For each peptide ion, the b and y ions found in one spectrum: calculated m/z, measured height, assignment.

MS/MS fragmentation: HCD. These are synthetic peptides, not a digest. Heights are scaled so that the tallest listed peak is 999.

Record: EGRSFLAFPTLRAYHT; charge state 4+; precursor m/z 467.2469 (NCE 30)
120.066	20	y1
257.124	70	y2
320.175	80	y8³⁺
343.172	10	b3
345.682	10	b6²⁺
369.198	20	y9³⁺
380.709	10	y6²⁺
381.201	10	b7²⁺
430.204	20	b4
431.233	50	y7²⁺
479.759	999	y8²⁺
503.261	20	b9²⁺
553.293	220	y9²⁺
553.785	130	b10²⁺
577.273	220	b5
579.646	10	y15³⁺
588.812	120	y10²⁺
645.354	30	y11²⁺
647.326	10	y5
690.357	110	b6
760.410	30	y6
761.394	190	b7
762.404	80	y13²⁺
861.458	60	y7
958.510	150	y8

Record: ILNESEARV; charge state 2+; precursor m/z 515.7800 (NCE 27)
227.175	420	b2
274.187	20	y2
341.218	90	b3
345.224	70	y3
402.696	90	y7²⁺
457.241	30	b8²⁺
459.238	90	y8²⁺
470.261	40	b4
474.267	80	y4
561.299	280	y5
690.342	190	y6
804.385	999	y7
917.469	170	y8

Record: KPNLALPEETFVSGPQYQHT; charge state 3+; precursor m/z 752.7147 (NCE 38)
226.155	70	b2
257.124	380	y2
340.198	40	b3
367.732	30	b7²⁺
385.183	110	y3
387.182	120	y6²⁺
415.693	30	y7²⁺
432.253	20	b8²⁺
453.282	80	b4
459.209	20	y8²⁺
496.774	40	b9²⁺
524.319	220	b5
547.298	30	b10²⁺
548.246	170	y4
637.403	999	b6
676.305	50	y5
734.456	30	b7
773.358	150	y6
830.379	170	y7
863.499	230	b8
917.411	280	y8
992.541	130	b9
1016.480	60	y9
1093.589	160	b10
1163.548	20	y10
1240.657	50	b11

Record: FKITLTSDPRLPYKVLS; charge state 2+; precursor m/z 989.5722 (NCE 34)
219.134	20	y2
276.171	290	b2
389.255	190	b3
446.297	30	y4
490.302	70	b4
603.386	50	b5
704.434	20	b6
706.413	20	y6
819.497	10	y7
830.975	40	b14²⁺
880.509	70	b15²⁺
906.493	80	b8
937.051	40	b16²⁺
1072.651	999	y9
1159.647	10	b10
1274.710	30	y11
1375.758	60	y12
1488.842	30	y13
1589.890	80	y14
1702.974	30	y15

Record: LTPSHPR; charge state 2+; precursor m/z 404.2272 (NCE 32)
175.119	380	y1
215.139	420	b2
248.635	90	y4²⁺
272.172	290	y2
297.161	639	y5²⁺
409.231	210	y3
496.263	410	y4
593.315	999	y5